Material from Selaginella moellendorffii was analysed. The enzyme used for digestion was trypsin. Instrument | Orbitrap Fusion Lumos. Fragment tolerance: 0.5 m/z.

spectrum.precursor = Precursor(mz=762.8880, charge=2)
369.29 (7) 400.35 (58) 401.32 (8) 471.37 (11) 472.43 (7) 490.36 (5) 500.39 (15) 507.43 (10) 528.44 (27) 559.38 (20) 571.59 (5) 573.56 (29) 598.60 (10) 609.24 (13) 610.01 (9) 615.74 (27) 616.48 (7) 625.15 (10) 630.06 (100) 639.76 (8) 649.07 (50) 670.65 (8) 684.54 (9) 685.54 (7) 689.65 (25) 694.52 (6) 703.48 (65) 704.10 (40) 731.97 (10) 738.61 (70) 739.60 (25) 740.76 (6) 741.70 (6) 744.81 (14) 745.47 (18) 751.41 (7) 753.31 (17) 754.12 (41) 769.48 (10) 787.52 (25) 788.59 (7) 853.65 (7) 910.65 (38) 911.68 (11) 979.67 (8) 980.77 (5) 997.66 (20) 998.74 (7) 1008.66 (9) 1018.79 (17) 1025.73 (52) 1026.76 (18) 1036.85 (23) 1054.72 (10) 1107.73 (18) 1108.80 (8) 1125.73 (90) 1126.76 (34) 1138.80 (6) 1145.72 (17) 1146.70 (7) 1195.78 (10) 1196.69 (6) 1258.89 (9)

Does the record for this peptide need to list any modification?
No modification to report.

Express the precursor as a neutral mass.
The neutral mass is 1523.761 Da, from (m/z − 1.00728) × 2.

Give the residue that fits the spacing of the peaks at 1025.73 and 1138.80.
The residue mass of leucine or isoleucine (L/I) is 113.08, which matches the gap of 113.07.

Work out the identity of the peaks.
400.35 [y4+]; 471.37 [y5+]; 528.44 [y6+]; 738.61 [y8+]; 853.65 [y9+]; 910.65 [y10+]; 1025.73 [y11+]; 1138.80 [y12+]; 1195.78 [y13+]; 598.60 [y13++]; 649.07 [y14++]; 500.39 [b5+]; 787.52 [b8+]; 997.66 [b10+]; 1054.72 [b11+]; 1125.73 [b12+]; 1008.66 [y11-NH3+]; 369.29 [b4-H2O+]; 769.48 [b8-H2O+]; 979.67 [b10-H2O+]; 1107.73 [b12-H2O+]; 754.12 [precursor-H2O++]; 401.32 [y4+ isotope]; 739.60 [y8+ isotope]; 788.59 [b8+ isotope]; 911.68 [y10+ isotope]; 980.77 [b10-H2O+ isotope]; 998.74 [b10+ isotope]; 1026.76 [y11+ isotope]; 1108.80 [b12-H2O+ isotope]; 1126.76 [b12+ isotope]; 1196.69 [y13+ isotope]

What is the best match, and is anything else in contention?
1. DLTGLDGDPLGAPGAR (99%)

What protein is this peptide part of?
Auxin-repressed protein (SELMODRAFT_144593, D8R815), residues 35 to 50.

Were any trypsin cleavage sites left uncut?
Missed sites: 0.

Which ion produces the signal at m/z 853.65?
The m/z 853.65 peak is y9+, meaning the last 9 residues (DPLGAPGAR), charge 1+.